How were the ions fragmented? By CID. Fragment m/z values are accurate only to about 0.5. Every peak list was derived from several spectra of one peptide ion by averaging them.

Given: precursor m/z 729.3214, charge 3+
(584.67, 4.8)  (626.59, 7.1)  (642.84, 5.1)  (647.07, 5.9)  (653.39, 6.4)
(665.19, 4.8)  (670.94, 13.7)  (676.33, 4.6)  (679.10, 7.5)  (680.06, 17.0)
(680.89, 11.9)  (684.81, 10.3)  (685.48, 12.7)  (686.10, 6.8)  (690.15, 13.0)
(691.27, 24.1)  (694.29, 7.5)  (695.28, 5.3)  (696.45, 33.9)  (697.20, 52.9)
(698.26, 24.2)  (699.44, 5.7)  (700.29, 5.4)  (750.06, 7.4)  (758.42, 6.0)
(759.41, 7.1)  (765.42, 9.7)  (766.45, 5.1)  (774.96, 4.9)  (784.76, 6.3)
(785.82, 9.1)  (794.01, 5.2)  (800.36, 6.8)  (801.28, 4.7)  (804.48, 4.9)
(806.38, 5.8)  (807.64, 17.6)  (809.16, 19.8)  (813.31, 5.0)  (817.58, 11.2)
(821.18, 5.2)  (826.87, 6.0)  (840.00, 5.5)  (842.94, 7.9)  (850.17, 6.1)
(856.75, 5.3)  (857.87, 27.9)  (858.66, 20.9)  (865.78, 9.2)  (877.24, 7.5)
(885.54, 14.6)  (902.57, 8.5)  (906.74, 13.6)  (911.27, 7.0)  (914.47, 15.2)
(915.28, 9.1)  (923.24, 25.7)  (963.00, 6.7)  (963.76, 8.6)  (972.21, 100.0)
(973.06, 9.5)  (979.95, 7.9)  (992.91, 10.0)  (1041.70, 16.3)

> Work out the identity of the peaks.
696.45 parent-H3PO4+++ | 800.36 b7 | 807.64 y13++ | 842.94 b15-H3PO4++ | 857.87 y14++ | 914.47 y15++ | 972.21 y16++

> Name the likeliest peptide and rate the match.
{"NEDITNLVDS[+79.9663]DENDKKEK": "95%"}

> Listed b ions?
b7.